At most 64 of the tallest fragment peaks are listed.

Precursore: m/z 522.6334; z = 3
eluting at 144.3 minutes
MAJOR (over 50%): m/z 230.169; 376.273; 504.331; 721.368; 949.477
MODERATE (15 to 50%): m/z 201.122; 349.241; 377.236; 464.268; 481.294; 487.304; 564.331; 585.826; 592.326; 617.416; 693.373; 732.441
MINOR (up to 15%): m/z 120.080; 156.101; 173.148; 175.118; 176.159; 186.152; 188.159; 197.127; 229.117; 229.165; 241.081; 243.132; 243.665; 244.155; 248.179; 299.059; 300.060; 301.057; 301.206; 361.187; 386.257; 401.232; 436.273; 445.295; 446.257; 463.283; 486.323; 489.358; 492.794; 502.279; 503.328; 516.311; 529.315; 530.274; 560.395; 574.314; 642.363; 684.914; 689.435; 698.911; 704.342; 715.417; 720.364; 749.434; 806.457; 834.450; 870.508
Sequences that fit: {"(tmt)-FSQEIDIQK(tmt)": "firm, 99%"}
Source protein: Utrophin (Utrn, G3V7L1); Location: 1109-1117; Taxon: Rattus norvegicus; Residues whose order the peaks leave open: none
Assignments:
immonium F	120.08
int ID-CO	201.12
int ID	229.12
intact tag	230.17
int EI	243.13
y(2)-NH3 2+	244.16
a(1)	349.24
y(1)	376.27
b(1)	377.24
a(2)	436.27
b(2)-H2O	446.26
b(2)	464.27
y(2)-H2O	486.32
y(2)-NH3	487.30
y(2)	504.33
a(3)	564.33
b(3)-H2O	574.31
b(3)	592.33
y(3)	617.42
a(4)	693.37
b(4)-NH3	704.34
y(4)-NH3	715.42
b(4)	721.37
y(4)	732.44
a(5)	806.46
b(5)	834.45
b(6)	949.48

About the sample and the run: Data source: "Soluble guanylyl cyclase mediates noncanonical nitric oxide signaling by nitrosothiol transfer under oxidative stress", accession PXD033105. Organisms in this study: Mus musculus and Rattus norvegicus. Protease for the digest: trypsin. Data acquired on Q Exactive HF.